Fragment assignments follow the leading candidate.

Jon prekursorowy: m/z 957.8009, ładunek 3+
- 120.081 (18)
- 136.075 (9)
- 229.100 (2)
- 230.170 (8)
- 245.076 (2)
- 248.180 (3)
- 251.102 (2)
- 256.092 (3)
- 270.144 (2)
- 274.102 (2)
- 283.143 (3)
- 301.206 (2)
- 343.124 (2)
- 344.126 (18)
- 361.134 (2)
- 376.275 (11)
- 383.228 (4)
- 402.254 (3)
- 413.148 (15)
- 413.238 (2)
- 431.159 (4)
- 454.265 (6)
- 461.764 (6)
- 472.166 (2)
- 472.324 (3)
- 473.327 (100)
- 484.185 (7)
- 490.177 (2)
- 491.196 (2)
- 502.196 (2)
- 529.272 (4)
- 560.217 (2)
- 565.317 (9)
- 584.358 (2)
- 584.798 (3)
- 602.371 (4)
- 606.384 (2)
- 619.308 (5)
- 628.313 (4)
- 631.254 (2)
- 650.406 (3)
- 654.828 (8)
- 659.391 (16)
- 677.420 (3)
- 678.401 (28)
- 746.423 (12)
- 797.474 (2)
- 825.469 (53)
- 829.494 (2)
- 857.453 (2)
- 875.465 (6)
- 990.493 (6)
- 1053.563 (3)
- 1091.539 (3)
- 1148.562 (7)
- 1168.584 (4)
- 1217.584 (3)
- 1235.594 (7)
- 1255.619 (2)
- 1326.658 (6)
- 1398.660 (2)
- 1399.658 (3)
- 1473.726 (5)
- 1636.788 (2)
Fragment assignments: imm F at 120.081 | imm Y at 136.075 | int. PM at 229.100 | whole tag at 230.170 | int. DE at 245.076 | int. YS at 251.102 | int. DSA-H2O at 256.092 | int. DSA at 274.102 | b1 at 301.206 | int. PMD at 344.126 | int. SGTD at 361.134 | y1 at 376.275 | b2 at 402.254 | int. PMDS at 431.159 | y2 at 473.327 | int. FPMD at 491.196 | int. PMDSA at 502.196 | b3 at 565.317 | y3-H2O at 584.358 | y3 at 602.371 | a4 at 650.406 | y4 at 659.391 | b4 at 678.401 | y5 at 746.423 | a5 at 797.474 | b5 at 825.469 | y6-H2O at 857.453 | y6 at 875.465 | y7 at 990.493 | b7 at 1053.563 | y8 at 1091.539 | y9 at 1148.562 | b8 at 1168.584 | y10-H2O at 1217.584 | y10 at 1235.594 | b9 at 1255.619 | b10 at 1326.658 | y11 at 1398.660 | y11 isotope at 1399.658 | b11 at 1473.726 | b12 at 1636.788
Match: (+229.16)-ATYIFPMDSAFYSGTDESGEPK(+229.16)
Probability: 0.99
Chemical formula: C124[13C]8H193N25[15N]2O42S | Calculated monoisotopic mass: 2870.3726 Da | Error: +2.9 ppm | Share of listed intensity explained: 81% | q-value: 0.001 | Protein: ABC transporter substrate-binding protein (DQK91_19555, A0A6P1ZEQ2) | Organism: Oceanidesulfovibrio marinus | Neutral mass: 2870.381 Da | Termini: one end was not made by the enzyme

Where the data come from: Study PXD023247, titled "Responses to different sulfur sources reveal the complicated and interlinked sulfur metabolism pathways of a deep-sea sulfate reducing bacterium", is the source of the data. Species of origin: Oceanidesulfovibrio marinus. Conditions of this sample: run type: fraction series; strain: CS1; material: cells. Enzyme used for proteolysis: trypsin. Instrument: Q Exactive Plus, HCD.